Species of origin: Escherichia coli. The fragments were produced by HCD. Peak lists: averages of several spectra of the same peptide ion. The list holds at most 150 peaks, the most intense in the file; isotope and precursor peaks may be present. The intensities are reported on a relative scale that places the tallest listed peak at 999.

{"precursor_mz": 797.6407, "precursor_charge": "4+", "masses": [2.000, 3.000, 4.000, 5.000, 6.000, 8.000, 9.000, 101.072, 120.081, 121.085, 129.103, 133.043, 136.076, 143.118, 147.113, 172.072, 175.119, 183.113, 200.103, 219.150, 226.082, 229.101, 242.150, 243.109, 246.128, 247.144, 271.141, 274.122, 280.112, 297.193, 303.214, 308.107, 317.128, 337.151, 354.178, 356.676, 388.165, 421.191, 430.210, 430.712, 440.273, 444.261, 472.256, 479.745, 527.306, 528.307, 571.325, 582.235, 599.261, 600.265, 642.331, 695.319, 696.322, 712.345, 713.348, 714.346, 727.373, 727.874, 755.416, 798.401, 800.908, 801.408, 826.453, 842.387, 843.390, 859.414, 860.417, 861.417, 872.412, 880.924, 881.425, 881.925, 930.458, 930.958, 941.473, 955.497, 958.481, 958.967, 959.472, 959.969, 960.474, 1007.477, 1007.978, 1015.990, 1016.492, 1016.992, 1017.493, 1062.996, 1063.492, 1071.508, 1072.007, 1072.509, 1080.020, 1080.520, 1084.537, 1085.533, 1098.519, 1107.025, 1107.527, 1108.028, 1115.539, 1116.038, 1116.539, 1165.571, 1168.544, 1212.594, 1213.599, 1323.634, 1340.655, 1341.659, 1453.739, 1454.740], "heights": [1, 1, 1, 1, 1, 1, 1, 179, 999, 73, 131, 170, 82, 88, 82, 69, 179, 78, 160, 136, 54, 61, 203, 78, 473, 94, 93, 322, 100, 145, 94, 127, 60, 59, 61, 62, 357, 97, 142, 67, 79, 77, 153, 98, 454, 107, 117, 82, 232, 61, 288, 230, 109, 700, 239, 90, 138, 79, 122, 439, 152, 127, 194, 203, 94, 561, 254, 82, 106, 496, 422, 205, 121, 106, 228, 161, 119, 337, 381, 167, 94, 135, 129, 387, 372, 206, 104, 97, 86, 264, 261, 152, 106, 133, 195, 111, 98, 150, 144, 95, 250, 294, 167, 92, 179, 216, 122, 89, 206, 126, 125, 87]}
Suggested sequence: C(cam)LNPGGIFVAQNGVC(cam)FLQQEEAIDSHRK, probability 99%
Modified residues: carbamidomethylation on C1 and carbamidomethylation on C15 | Chemical formula: C137H215N41O43S2 | Monoisotopic mass: 3186.5339 Da | Protein match: Polyamine aminopropyltransferase (speE, P09158) | Protein positions: 181-208 | Species: Escherichia coli
Peak identities:
* 147.113 = y1
* 303.214 = y2
* 440.273 = y3
* 527.306 = y4
* 642.331 = y5
* 755.416 = y6
* 826.453 = y7
* 955.497 = y8
* 1084.537 = y9
* 1212.594 = y10
* 1340.655 = y11
* 1453.739 = y12
* 727.373 = y12 2+
* 800.908 = y13 2+
* 880.924 = y14 2+
* 930.458 = y15 2+
* 958.967 = y16 2+
* 1015.990 = y17 2+
* 1080.020 = y18 2+
* 1115.539 = y19 2+
* 274.122 = b2
* 388.165 = b3
* 599.261 = b6
* 712.345 = b7
* 859.414 = b8
* 958.481 = b9
* 129.103 = y1-H2O
* 872.412 = y14-NH3 2+
* 1007.477 = y17-NH3 2+
* 1071.508 = y18-NH3 2+
* 1107.025 = y19-NH3 2+
* 582.235 = b6-NH3
* 695.319 = b7-NH3
* 842.387 = b8-NH3
* 133.043 = a1
* 246.128 = a2
* 172.072 = internal NG
* 200.103 = internal AQ
* 219.150 = internal FV-CO
* 242.150 = internal LQ
* 243.109 = internal QN
* 247.144 = internal FV
* 271.141 = internal NGV
* 280.112 = internal C(cam)F-CO
* 308.107 = internal C(cam)F
* 317.128 = internal GVC(cam)
* 421.191 = internal C(cam)FL
* 472.256 = internal PGGIF
* 571.325 = internal PGGIFV
* 101.072 = imm. Q
* 120.081 = imm. F
* 121.085 = imm. F iso1
* 528.307 = y4 iso1
* 600.265 = b6 iso1
* 696.322 = b7-NH3 iso1
* 713.348 = b7 iso1
* 714.346 = b7 iso2
* 727.874 = y12 2+ iso1
* 801.408 = y13 2+ iso1
* 843.390 = b8-NH3 iso1
* 860.417 = b8 iso1
* 861.417 = b8 iso2
* 881.425 = y14 2+ iso1
* 881.925 = y14 2+ iso2
* 930.958 = y15 2+ iso1
* 959.472 = y16 2+ iso1
* 959.969 = y16 2+ iso2
* 960.474 = y16 2+ iso3
* 1007.978 = y17-NH3 2+ iso1
* 1016.492 = y17 2+ iso1
* 1016.992 = y17 2+ iso2
* 1017.493 = y17 2+ iso3
* 1072.007 = y18-NH3 2+ iso1
* 1072.509 = y18-NH3 2+ iso2
* 1080.520 = y18 2+ iso1
* 1085.533 = y9 iso1
* 1107.527 = y19-NH3 2+ iso1
* 1108.028 = y19-NH3 2+ iso2
* 1116.038 = y19 2+ iso1
* 1116.539 = y19 2+ iso2
* 1213.599 = y10 iso1
* 1341.659 = y11 iso1
* 1454.740 = y12 iso1